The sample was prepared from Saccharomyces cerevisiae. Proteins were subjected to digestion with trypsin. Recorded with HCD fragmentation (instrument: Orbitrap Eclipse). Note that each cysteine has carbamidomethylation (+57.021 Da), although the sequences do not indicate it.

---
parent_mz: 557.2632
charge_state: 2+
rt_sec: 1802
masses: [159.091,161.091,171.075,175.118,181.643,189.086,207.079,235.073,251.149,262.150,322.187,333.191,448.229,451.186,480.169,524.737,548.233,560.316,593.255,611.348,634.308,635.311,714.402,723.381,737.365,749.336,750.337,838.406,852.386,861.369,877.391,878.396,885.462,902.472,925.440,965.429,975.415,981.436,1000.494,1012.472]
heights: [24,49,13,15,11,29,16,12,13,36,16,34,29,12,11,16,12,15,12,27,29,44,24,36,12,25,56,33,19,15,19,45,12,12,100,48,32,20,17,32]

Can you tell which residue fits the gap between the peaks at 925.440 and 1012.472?
Delta = 87.032; match: serine (S) (residue mass 87.032).

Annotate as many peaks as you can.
{"333.191": "y2+", "560.316": "y4+", "723.381": "y5+", "838.406": "y6+", "925.440": "y7+", "1012.472": "y8+", "189.086": "b2+", "171.075": "b2-H2O+", "161.091": "a2+", "480.169": "int(SDYN)", "159.091": "immonium W"}

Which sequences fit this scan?
TSSDYNLWK
Probability correct: 0.99
Another precursor seems to contribute: M(ox)SQDWWSR (2+, m/z 556.23): y1+ 175.118, b2+ 235.073, y2+ 262.150, y3+ 448.229, y4+ 634.308, y5+ 749.336, y6+ 877.391